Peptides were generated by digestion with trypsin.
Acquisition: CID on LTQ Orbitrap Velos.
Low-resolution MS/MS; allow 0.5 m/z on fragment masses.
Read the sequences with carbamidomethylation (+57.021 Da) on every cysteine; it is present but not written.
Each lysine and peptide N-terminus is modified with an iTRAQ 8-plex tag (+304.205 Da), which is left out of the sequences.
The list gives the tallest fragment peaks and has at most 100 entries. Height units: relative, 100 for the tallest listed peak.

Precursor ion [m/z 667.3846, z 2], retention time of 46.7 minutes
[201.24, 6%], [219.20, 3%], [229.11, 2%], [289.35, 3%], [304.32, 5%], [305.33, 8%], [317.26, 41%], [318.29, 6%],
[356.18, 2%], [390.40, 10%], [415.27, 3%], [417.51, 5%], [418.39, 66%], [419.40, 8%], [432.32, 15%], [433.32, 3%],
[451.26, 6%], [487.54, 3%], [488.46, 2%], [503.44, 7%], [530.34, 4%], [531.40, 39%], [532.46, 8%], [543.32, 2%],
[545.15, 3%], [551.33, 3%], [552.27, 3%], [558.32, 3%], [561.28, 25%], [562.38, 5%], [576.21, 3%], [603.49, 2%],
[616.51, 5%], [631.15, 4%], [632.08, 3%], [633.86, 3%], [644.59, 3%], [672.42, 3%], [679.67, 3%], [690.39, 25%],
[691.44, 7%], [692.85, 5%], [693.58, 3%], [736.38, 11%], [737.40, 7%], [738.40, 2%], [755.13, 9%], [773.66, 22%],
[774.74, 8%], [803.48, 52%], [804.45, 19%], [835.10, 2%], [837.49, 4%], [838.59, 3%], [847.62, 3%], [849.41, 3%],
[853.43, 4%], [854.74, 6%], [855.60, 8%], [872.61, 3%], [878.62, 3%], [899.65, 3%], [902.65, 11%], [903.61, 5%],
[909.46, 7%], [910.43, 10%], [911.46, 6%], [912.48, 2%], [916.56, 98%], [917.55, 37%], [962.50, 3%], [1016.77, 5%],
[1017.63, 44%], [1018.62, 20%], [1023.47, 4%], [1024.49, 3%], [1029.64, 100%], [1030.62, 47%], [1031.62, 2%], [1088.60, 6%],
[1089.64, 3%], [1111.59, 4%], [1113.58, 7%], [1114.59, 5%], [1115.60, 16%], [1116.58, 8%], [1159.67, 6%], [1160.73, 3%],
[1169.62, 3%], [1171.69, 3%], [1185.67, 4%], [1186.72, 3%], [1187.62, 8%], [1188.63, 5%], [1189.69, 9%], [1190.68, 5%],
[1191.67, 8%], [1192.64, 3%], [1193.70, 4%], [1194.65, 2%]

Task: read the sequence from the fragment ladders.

With a charge of 2+, the precursor at m/z 667.3846 amounts to 1332.755 Da as a neutral molecule.

y ions read from the C-terminal end; the starting point is water plus a proton (19.018):
y ion 317.26: +298.24 = unidentified residues
y ion 432.32: +115.06 = D
y ion 561.28: +128.96 = E
y ion 690.39: +129.11 = E
y ion 803.48: +113.09 = L/I
y ion 916.56: +113.08 = L/I
Beyond the last y ion, up to the whole peptide (MH+): 417.20 = L/I with the terminal +304.21

b series, N-terminal end first, starting from the mass of a proton (1.007):
b1 418.39: +417.38 = L/I with the terminal +304.21
b2 531.40: +113.01 = L/I
b3 644.59: +113.19 = L/I
b4 773.66: +129.07 = E
b5 902.65: +128.99 = E
b6 1017.63: +114.98 = D
b7 1088.60: +70.97 = A
b8 1159.67: +71.07 = A
Delta mass, final b ion to full peptide (MH+ minus water): 156.08 = R

Answer: the peptide is LLLEEDAAR, with calculated mass 1332.756 Da. Caveat: nothing in these steps tells L from I.

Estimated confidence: 99%
Assignments: y3 at 317.26, a1 at 390.40, y4-NH3 at 415.27, b1 at 418.39, b1 isotope at 419.40, y4 at 432.32, y4 isotope at 433.32, a2 at 503.44, b2 at 531.40, b2 isotope at 532.46, y5-H2O at 543.32, y5 at 561.28, y5 isotope at 562.38, a3 at 616.51, b3 at 644.59, y6-H2O at 672.42, y6 at 690.39, y6 isotope at 691.44, b4 at 773.66, b4 isotope at 774.74, y7 at 803.48, y7 isotope at 804.45, b5 at 902.65, b5 isotope at 903.61, y8 at 916.56, y8 isotope at 917.55, b6 at 1017.63, b6 isotope at 1018.62, b7 at 1088.60, b7 isotope at 1089.64, b8 at 1159.67, b8 isotope at 1160.73